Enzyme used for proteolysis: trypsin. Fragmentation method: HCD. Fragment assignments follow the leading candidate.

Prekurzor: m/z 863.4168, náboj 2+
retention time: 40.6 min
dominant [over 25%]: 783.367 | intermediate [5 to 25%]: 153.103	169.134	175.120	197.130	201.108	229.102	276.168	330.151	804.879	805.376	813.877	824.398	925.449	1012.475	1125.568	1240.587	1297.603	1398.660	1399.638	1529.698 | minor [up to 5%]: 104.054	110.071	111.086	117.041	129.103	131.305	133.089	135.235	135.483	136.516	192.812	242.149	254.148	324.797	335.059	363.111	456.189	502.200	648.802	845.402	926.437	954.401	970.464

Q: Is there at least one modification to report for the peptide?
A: None to report.

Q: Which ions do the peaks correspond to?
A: [(175.120, "y1"), (276.168, "y2"), (824.398, "y7"), (925.449, "y8"), (1012.475, "y9"), (1125.568, "y10"), (1240.587, "y11"), (1297.603, "y12"), (1398.660, "y13"), (1529.698, "y14"), (813.877, "y15²⁺"), (197.130, "b2"), (804.879, "y15-H2O²⁺"), (805.376, "y15-NH3²⁺"), (783.367, "b8-H2O"), (169.134, "a2"), (201.108, "int. PM-CO"), (229.102, "int. PM"), (330.151, "int. PMT"), (502.200, "int. PMTGD"), (104.054, "imm M")]

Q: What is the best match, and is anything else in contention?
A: VPMTGDLSTGNTFETR (near certain, 99%)

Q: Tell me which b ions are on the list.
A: b2.

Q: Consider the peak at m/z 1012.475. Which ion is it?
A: Peak at m/z 1012.475, assigned y9: the last 9 residues (STGNTFETR), charge 1+.

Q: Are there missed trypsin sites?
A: No missed sites.